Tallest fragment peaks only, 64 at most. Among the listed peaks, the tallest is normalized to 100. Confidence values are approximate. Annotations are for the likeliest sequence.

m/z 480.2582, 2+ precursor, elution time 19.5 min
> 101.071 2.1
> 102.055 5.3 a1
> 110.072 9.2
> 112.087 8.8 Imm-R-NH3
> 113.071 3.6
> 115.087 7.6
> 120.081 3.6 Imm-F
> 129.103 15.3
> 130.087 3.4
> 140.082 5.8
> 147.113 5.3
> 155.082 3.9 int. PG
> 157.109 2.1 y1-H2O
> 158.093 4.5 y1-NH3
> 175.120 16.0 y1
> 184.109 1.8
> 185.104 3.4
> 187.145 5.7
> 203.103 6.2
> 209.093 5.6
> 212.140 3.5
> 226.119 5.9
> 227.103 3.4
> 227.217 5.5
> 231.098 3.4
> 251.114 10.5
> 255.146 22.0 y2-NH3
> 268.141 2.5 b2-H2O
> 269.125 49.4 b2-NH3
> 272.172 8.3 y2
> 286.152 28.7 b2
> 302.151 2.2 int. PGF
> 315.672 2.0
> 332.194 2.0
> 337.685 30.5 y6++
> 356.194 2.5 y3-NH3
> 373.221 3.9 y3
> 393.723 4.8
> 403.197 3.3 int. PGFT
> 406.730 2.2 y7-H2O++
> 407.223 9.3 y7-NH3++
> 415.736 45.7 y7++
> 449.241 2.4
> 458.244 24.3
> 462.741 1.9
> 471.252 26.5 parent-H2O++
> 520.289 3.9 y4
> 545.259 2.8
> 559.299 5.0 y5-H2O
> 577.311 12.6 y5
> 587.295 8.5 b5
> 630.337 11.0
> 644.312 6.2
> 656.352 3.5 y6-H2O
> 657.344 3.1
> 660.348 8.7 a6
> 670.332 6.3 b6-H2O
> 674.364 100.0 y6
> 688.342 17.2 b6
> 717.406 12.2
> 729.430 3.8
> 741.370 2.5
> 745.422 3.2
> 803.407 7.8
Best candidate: ERPGFTPR
Reliability: near certain
Also possible: none
Calculated mass: 958.4985 Da
Backbone bonds with an ion: 7 of 7
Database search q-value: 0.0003
Protein: Uncharacterized protein isoform X1 (g3bp2b, A0AC58IJB4)
Residues: 313-320
Species: Danio rerio
Stretches of unproven order: none

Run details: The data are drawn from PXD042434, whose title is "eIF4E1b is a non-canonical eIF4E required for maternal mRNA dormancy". The sample was obtained from Danio rerio. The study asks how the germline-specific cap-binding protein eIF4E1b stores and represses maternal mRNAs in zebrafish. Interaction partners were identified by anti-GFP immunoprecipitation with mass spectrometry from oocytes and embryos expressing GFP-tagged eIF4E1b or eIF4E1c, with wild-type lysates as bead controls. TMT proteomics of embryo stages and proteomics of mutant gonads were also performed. Anti-GFP agarose immunoprecipitation from oocyte or embryo lysates, on-bead tryptic digestion; nanoLC (PepMap C18, 120 min gradient) on Orbitrap Exploris 480 or Orbitrap Eclipse with FAIMS, data-dependent acquisition. The proteins had been digested by trypsin. MS/MS fragmentation: HCD.